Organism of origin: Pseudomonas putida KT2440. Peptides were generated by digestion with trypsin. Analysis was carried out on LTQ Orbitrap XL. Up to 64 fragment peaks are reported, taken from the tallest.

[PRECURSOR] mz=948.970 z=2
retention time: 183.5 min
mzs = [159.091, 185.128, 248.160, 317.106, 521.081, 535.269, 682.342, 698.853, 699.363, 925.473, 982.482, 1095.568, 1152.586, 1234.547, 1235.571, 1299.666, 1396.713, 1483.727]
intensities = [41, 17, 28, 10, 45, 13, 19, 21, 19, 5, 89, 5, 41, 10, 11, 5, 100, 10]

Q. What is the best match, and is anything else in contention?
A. IANDSPFGLGGSVFTADTK [firm, 99%]

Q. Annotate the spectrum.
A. 1396.713 [y14], 982.482 [y10], 1152.586 [y12], 248.160 [y2], 698.853 [y14²⁺], 682.342 [y6], 185.128 [b2], 535.269 [y5], 1483.727 [y15], 317.106 [NDS internal], 1095.568 [y11], 925.473 [y9], 1299.666 [y13]

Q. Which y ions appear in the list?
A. y2, y5, y6, y9, y10, y11, y12, y13, y14 and y15.

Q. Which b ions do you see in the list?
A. b2.

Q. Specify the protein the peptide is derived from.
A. NAD+-dependent succinate semialdehyde dehydrogenase (sad-I, Q88K05), residues 382 to 400.

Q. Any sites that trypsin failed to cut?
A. No.